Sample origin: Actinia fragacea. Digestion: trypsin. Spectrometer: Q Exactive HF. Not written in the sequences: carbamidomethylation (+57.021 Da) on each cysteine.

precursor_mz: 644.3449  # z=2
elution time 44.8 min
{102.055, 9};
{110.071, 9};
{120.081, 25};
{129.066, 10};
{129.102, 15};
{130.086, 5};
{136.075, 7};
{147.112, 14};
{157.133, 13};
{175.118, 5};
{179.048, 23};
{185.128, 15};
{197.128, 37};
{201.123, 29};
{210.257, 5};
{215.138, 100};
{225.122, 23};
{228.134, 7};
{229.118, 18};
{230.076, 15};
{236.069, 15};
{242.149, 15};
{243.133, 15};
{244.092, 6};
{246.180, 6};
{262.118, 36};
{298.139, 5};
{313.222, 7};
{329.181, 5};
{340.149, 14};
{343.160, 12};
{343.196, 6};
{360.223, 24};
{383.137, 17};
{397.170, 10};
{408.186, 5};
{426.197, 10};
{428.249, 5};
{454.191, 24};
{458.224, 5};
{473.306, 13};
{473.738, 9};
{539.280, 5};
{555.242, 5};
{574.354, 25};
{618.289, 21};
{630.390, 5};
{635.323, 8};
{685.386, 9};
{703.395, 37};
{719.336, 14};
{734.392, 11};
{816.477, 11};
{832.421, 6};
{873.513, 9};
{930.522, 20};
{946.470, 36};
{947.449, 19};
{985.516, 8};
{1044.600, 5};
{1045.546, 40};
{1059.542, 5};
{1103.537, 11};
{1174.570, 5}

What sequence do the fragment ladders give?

The neutral mass is 1286.675 Da for the 2+ precursor at m/z 644.3449.

Take water plus a proton (19.018) as the start and read the y series from the C-terminus:
y1 147.112: +128.094 = K
y2 246.180: +99.068 = V
y3 360.223: +114.043 = N
y4 473.306: +113.083 = L/I
y5 574.354: +101.048 = T
y6 703.395: +129.041 = E
y7 816.477: +113.082 = L/I
y 930.522: +114.045 = a mass that would fit N, or G + G
y 1045.546: +115.024 = D
Last y -> MH+ (whole peptide): 242.14 = a gap that may be E + L/I, or K + N (this step gives no order)

These singly charged ions give only part of the sequence: [gap 242.14]D[gap 114.045]LETLNVK. I and L are not distinguished.

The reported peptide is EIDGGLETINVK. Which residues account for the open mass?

EI accounts for the 242.14 gap (calc. 242.127).
GG accounts for the 114.045 gap (calc. 114.043).
Whole peptide: calculated 1286.672 Da, measured 1286.675.

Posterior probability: 99%
Ions assigned: [(102.055, "a1"), (129.102, "y1-H2O"), (130.086, "y1-NH3"), (147.112, "y1"), (215.138, "a2"), (225.122, "b2-H2O"), (228.134, "int. IN"), (230.076, "int. DGG"), (243.133, "b2"), (246.180, "y2"), (329.181, "int. TIN"), (340.149, "b3-H2O"), (343.196, "y3-NH3"), (360.223, "y3"), (397.170, "b4-H2O"), (428.249, "y8-H2O++"), (454.191, "b5-H2O"), (458.224, "int. ETIN"), (473.306, "y4"), (574.354, "y5"), (685.386, "y6-H2O"), (703.395, "y6"), (816.477, "y7"), (930.522, "y9"), (1045.546, "y10")]
Probable second peptide in the scan: DLNPDVNAFQR, 2+, precursor 644.82. Ions: y1 175.118, b2 229.118, b3 343.160, b5 555.242, y5 635.323, y6 734.392, y8 946.470